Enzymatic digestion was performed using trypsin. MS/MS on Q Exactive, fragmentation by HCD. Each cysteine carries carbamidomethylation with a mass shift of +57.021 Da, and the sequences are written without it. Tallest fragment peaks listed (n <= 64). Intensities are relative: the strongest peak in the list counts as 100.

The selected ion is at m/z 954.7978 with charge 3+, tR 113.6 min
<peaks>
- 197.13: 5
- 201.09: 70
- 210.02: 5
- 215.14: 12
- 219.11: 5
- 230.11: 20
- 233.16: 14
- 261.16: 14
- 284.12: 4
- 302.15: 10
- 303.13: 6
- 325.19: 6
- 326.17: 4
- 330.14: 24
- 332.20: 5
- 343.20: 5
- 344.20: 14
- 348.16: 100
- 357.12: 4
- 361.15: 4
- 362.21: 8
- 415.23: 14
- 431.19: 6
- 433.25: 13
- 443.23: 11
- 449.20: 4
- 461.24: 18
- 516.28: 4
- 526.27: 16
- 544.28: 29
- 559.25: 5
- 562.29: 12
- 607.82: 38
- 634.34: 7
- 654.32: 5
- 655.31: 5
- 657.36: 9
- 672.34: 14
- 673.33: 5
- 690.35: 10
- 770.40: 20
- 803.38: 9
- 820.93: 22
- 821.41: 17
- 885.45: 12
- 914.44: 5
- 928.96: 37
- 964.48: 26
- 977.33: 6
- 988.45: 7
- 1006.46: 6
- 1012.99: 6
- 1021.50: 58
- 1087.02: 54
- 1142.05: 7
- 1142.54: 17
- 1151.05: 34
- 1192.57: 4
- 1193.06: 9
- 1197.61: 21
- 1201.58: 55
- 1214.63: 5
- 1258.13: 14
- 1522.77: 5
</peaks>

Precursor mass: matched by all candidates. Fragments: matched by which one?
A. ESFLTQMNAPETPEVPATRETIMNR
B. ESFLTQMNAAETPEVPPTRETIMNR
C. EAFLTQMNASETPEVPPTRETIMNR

Result: C, EAFLTQMNASETPEVPPTRETIMNR. Matched b and y ion counts: 1 for A, 7 for B and 20 for C.

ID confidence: secure, 99%
Interpreted peaks:
197.13 internal-VP
201.09 b2
215.14 internal-LT
219.11 internal-AF
230.11 internal-TQ
233.16 internal-FL-CO
261.16 internal-FL
325.19 internal-LTQ-H2O
326.17 internal-PEV
330.14 b3-H2O
332.20 internal-AFL
343.20 internal-LTQ
344.20 internal-FLT-H2O
348.16 b3
361.15 internal-TQM
362.21 internal-FLT
433.25 a4
443.23 b4-H2O
461.24 b4
544.28 b5-H2O
562.29 b5
607.82 y10++
634.34 y5
657.36 y11++
672.34 b6-H2O
673.33 b6-NH3
690.35 b6
770.40 y13++
803.38 b7-H2O
820.93 y14++
885.45 y15++
928.96 y16++
964.48 y17++
988.45 b9-H2O
1006.46 b9
1012.99 y18-NH3++
1021.50 y18++
1087.02 y19++
1142.05 y20-H2O++
1142.54 y20-NH3++
1151.05 y20++
1192.57 y21-H2O++
1193.06 y21-NH3++
1197.61 y10-NH3
1201.58 y21++
1214.63 y10
1258.13 y22++
1522.77 y13-NH3